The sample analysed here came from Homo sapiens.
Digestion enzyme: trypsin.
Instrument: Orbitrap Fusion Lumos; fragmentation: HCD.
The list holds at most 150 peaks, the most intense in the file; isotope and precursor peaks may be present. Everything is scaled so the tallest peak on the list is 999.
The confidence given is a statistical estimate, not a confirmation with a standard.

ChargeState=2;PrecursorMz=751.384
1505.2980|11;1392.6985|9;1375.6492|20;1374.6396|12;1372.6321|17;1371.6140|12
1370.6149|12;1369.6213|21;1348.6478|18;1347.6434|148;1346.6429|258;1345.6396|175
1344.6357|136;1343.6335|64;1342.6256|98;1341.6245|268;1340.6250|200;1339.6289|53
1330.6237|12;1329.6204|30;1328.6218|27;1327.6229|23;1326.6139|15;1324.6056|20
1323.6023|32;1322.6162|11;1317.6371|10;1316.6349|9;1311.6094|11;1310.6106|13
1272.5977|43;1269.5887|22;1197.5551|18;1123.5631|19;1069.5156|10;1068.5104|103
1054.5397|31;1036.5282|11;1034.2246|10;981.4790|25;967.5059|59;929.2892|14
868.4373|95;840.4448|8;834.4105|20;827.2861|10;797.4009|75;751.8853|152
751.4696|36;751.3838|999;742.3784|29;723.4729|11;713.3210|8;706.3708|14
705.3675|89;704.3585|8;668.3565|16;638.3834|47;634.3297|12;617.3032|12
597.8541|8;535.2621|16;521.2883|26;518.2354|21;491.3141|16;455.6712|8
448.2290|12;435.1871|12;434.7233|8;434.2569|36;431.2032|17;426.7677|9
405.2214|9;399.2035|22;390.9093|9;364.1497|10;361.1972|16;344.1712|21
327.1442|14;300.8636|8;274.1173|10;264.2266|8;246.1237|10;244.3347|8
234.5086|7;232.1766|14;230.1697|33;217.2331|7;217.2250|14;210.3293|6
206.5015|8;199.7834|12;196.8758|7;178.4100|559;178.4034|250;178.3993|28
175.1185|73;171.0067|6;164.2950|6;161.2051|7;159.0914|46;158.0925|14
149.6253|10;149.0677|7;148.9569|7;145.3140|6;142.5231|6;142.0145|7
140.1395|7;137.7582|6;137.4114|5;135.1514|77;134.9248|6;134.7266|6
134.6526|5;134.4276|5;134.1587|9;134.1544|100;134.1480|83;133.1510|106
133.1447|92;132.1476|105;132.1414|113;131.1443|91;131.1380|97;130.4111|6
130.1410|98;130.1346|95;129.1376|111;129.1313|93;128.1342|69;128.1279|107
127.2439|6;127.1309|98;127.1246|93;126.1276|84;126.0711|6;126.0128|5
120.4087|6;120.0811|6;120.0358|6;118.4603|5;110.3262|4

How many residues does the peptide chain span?
Residues: 10.

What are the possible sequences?
[TMTpro]-ESFEAVSSWR
Estimated confidence: high, 99%

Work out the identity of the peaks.
- y1 +R, 175.1185
- y2 +W, 361.1972
- y3 +S, 448.2290
- y4 +S, 535.2621
- y5 +V, 634.3297
- y6 +A, 705.3675
- y7 +E, 834.4105
- y8 +F, 981.4790
- y9 +S, 1068.5104
- b1 +[TMTpro]-E, 434.2569
- b2 +S, 521.2883
- b3 +F, 668.3565
- b4 +E, 797.4009
- b5 +A, 868.4373
- b6 +V, 967.5059
- b7 +S, 1054.5397
- y1-NH3, 158.0925
- y2-NH3, 344.1712
- y3-NH3, 431.2032
- y4-NH3, 518.2354
- y5-NH3, 617.3032
- b7-H2O, 1036.5282
- b8-H2O, 1123.5631
- a5, 840.4448
- precursor-H2O++, 742.3784
- precursor++, 751.3838
- int. SFE, 364.1497
- int. SFEA, 435.1871
- immonium F, 120.0811
- immonium W, 159.0914
- reporter, 126.1276
- reporter, 127.1246
- reporter, 127.1309
- reporter, 128.1279
- reporter, 128.1342
- reporter, 129.1313
- reporter, 129.1376
- reporter, 130.1346
- reporter, 130.1410
- reporter, 131.1380
- reporter, 131.1443
- reporter, 132.1414
- reporter, 132.1476
- reporter, 133.1447
- reporter, 133.1510
- reporter, 134.1480
- reporter, 134.1544
- reporter, 134.1587
- reporter, 135.1514
- y6 iso1, 706.3708
- precursor++ iso1, 751.8853
- y9 iso1, 1069.5156

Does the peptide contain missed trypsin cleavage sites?
There are none.

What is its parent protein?
Ras-related protein Rab-23 (RAB23, Q9ULC3), residues 95 to 104.

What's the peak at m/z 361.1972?
Ion y2 is the peak at m/z 361.1972: the last 2 residues (WR), charge 1+.